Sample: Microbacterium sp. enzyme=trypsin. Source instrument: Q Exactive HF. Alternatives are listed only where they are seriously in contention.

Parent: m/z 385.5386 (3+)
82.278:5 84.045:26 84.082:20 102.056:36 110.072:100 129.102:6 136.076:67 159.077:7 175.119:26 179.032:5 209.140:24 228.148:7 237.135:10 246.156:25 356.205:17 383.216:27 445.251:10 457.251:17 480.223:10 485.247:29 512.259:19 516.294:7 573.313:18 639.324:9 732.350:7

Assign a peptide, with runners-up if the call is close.
1) RAQEPGANVGR (prob. 0.99)

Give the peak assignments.
175.12 (y1); 445.25 (y4); 516.29 (y5); 573.31 (y6); 228.15 (b2); 356.21 (b3); 485.25 (b4); 639.32 (b6); 457.25 (a4); 84.05 (immonium E-H2O); 102.06 (immonium E)

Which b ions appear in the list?
b2, b3, b4 and b6.

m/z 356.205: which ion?
Ion b3 is the peak at m/z 356.205: the first 3 residues (RAQ), charge 1+.